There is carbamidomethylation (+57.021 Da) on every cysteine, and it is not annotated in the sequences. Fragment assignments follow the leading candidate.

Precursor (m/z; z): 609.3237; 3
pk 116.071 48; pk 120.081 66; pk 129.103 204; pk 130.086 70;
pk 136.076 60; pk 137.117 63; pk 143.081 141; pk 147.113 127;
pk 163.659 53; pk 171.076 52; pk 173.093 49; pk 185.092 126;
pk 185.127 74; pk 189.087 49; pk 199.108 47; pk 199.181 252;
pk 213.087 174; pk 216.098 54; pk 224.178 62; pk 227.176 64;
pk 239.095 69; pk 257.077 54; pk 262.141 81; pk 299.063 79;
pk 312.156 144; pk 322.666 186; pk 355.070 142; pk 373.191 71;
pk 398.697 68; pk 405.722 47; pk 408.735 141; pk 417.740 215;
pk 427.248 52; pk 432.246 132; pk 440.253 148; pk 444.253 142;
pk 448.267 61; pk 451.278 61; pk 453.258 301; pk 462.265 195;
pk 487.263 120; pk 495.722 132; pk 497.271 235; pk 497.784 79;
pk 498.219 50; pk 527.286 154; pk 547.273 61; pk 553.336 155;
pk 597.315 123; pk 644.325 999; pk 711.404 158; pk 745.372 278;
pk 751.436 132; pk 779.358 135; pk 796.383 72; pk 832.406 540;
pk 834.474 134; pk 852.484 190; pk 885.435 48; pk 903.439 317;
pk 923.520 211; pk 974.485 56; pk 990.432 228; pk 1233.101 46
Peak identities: 129.103 (y1-H2O) | 130.086 (y1-NH3) | 143.081 (int. AA) | 147.113 (y1) | 171.076 (int. ST-H2O) | 173.093 (int. TA) | 185.092 (a2) | 189.087 (int. ST) | 199.108 (int. PT) | 213.087 (b2) | 262.141 (y2) | 312.156 (b3) | 322.666 (y6++) | 373.191 (y7++) | 417.740 (b8-H2O++) | 432.246 (y4) | 440.253 (b4) | 453.258 (b9-H2O++) | 462.265 (b9++) | 497.784 (b10++) | 498.219 (int. PDAVD) | 547.273 (y5) | 553.336 (b5) | 644.325 (y6) | 745.372 (y7) | 751.436 (b7) | 832.406 (y8) | 834.474 (b8-H2O) | 852.484 (b8) | 885.435 (y9-H2O) | 903.439 (y9) | 923.520 (b9) | 974.485 (y10)
Sequence: DPVKLPTTAASTPDAVDK (very strong)
Calculated monoisotopic mass: 1824.9469 Da | From protein: Amyloid-beta precursor protein (APP, P05067) | Precursor neutral mass: 1824.949 Da

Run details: The biological source of the sample is Homo sapiens. Sample details: material: cells; strain: 143B.TK- and its rho0 derivative (mixed); method: SILAC labelling, Q Exactive; silac mix: rho0 cells versus parental 143B.TK- cells. Enzymatic digestion was performed using trypsin. Fragmentation type: HCD.